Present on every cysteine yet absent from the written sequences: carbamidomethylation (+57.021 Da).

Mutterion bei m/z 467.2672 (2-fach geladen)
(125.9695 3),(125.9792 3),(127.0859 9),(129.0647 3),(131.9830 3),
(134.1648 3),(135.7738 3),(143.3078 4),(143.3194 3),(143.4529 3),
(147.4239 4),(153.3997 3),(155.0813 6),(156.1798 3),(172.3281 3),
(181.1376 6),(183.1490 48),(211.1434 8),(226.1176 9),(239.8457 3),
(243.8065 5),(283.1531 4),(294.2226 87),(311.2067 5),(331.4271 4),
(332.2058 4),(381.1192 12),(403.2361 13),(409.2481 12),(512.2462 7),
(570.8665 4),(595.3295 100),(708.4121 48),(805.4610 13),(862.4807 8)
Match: AGPIWDLR(+6) - almost certain
Intensity explained: 83%
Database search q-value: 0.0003
Precursor neutral mass: 932.520 Da
Residues whose order the peaks leave open: none
Marked peaks:
181.1376  y1
294.2226  y2
409.2481  y3
595.3295  y4
708.4121  y5
805.4610  y6
403.2361  y6++
862.4807  y7
129.0647  b2
226.1176  b3
127.0859  internal GP-CO
155.0813  internal GP
183.1490  internal PI-CO
211.1434  internal PI
512.2462  internal PIWD

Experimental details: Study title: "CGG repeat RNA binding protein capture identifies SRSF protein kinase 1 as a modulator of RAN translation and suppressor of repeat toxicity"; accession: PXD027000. The sample derives from Homo sapiens. The study captures proteins bound to CGG repeat RNA inside cells to find regulators of repeat-associated non-AUG (RAN) translation in FXTAS. HEK293T cells were SILAC-labelled, with light cells expressing a PP7-tagged AUG-nLuc control RNA, medium cells a CGG100 repeat RNA and heavy cells a GGGGCC70 repeat RNA. Tagged RNAs were pulled down via FLAG-tagged PP7 coat protein under basal conditions or after thapsigargin-induced stress, in two independent experiments. Sample conditions: strain: HEK293T; material: cells; extract: FLAG pull-down of PP7-tagged RNA. Digestion was done with trypsin. The fragmentation method was HCD, and the measurements were made on Orbitrap Fusion.